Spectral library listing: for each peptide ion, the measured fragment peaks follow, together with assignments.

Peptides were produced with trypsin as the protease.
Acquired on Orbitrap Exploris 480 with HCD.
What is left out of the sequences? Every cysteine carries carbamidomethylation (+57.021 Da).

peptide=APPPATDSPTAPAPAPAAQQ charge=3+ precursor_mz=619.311
101.071 = 20 imm Q
104.053 = 9
120.081 = 6
129.102 = 10
130.050 = 41 y1-NH3
141.102 = 43 a2
143.118 = 7
147.076 = 100 y1
169.097 = 67 b2
171.113 = 9
181.096 = 10
200.102 = 9 int. AQ
240.097 = 7
240.133 = 24 int. APA
241.081 = 11
246.090 = 12
257.123 = 18 y2-H2O
257.160 = 7
258.107 = 31 y2-NH3
266.149 = 15 b3
275.134 = 12 y2
288.660 = 5
309.191 = 6
329.144 = 7 y3-NH3
337.186 = 44 int. APAP
346.172 = 6 y3
363.203 = 5 b4
368.192 = 28 int. PAAQ
408.223 = 27 int. PAPAA
434.239 = 5 b5
459.220 = 16
494.739 = 14
497.233 = 11 y5-NH3
505.275 = 19 int. PAPAPA
514.260 = 51 y5
536.281 = 20 int. PAPAAQ
552.270 = 7
576.314 = 17
579.276 = 7 int. PPPATD
650.312 = 7 b7
665.325 = 7 y7-NH3
666.311 = 5
682.349 = 42 y7
704.373 = 16
719.335 = 7 b8-H2O
737.345 = 22 b8
747.386 = 14
749.345 = 7
753.383 = 5 y8
820.386 = 9
838.391 = 8
850.440 = 21 y9
860.469 = 9
891.421 = 5
917.434 = 34 b10-H2O
935.445 = 29 b10
978.489 = 13 a11
988.470 = 12 b11-H2O
991.510 = 7
1006.481 = 83 b11
1012.525 = 5
1156.559 = 5 b13-H2O
1174.571 = 32 b13
1342.659 = 13 b15
Certainty: very strong, 99%

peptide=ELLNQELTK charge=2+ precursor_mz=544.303
102.055 = 16 a1
110.071 = 15
120.081 = 20
129.066 = 5
129.102 = 34 y1-H2O
130.086 = 15 y1-NH3
136.075 = 7
143.117 = 5
147.112 = 35 y1
159.076 = 12
173.091 = 7
175.118 = 8
185.164 = 8
187.071 = 8
197.128 = 37
199.180 = 6
201.087 = 6
201.123 = 7
213.160 = 5
215.138 = 100 a2
225.122 = 18 b2-H2O
226.119 = 5
228.133 = 12 int. LN
229.115 = 5
237.134 = 6 y4-NH3^2
243.107 = 6 int. NQ
243.134 = 35 b2
244.165 = 8
248.160 = 28 y2
258.108 = 7 int. QE
260.196 = 6
267.149 = 5
284.139 = 5
285.141 = 7
288.118 = 8
338.208 = 7 b3-H2O
361.244 = 14 y3
369.138 = 9
372.149 = 9 int. NQE
377.158 = 6
423.242 = 5 y7^2
485.233 = 9 int. LNQE
490.288 = 18 y4
494.235 = 9
505.248 = 6
516.287 = 5
526.267 = 12
536.286 = 15
580.307 = 6 b5-H2O
587.302 = 22
601.320 = 12 y5-NH3
618.342 = 38 y5
701.400 = 10
709.350 = 6 b6-H2O
715.361 = 21 y6-NH3
732.388 = 96 y6
743.354 = 10
786.436 = 8
794.366 = 8
800.473 = 7
828.449 = 8 y7-NH3
845.470 = 78 y7
847.449 = 16
856.439 = 8
Certainty: very strong, 99%